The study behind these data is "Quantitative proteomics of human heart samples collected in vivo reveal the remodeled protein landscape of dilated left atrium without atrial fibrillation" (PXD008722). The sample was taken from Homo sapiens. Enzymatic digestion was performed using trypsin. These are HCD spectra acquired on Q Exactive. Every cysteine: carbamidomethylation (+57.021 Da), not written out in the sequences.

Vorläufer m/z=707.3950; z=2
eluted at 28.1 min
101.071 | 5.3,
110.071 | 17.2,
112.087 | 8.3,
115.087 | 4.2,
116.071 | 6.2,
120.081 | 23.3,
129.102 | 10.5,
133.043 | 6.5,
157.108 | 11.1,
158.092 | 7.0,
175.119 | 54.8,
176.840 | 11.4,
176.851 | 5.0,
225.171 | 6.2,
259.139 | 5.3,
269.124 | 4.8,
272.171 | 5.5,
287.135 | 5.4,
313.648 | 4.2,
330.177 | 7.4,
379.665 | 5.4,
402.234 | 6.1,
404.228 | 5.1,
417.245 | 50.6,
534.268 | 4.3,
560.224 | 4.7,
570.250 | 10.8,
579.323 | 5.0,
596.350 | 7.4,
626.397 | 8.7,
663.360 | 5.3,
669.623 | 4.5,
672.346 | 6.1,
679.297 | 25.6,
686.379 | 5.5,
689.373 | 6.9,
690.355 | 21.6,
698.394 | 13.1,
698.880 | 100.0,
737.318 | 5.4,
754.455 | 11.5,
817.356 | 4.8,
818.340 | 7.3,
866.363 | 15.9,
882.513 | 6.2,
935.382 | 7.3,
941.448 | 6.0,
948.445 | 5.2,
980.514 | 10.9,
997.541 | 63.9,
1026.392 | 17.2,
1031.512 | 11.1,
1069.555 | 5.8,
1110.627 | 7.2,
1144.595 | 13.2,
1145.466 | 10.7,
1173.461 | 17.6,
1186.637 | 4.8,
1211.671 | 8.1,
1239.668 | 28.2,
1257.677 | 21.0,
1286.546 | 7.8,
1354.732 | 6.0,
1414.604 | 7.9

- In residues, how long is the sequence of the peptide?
  Its length is 12 residues.

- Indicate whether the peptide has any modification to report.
  Nope.

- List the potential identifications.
  RLLGSVQQDLER
Probability: 0.99

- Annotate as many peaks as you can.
  101.071 -> Imm-Q, 112.087 -> Imm-R-NH3, 157.108 -> y1-H2O, 158.092 -> y1-NH3, 175.119 -> y1, 287.135 -> y2-NH3, 417.245 -> y3, 626.397 -> b6, 698.394 -> parent-H2O(2+), 698.880 -> parent-NH3(2+), 754.455 -> b7, 882.513 -> b8, 980.514 -> b9-NH3, 997.541 -> b9, 1031.512 -> y9, 1110.627 -> b10, 1144.595 -> y10, 1211.671 -> a11, 1239.668 -> b11, 1257.677 -> y11

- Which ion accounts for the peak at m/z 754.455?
  What appears at m/z 754.455 is b7, namely the first 7 residues (RLLGSVQ), charge 1+.

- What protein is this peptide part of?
  Pre-B-cell leukemia transcription factor-interacting protein 1 (PBXIP1, Q96AQ6), residues 403 to 414.

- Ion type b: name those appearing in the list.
  b6, b7, b8, b9, b10 and b11.

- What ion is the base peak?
  The ion observed at m/z 698.880 is parent-NH3(2+). It represents the whole peptide after loss of ammonia.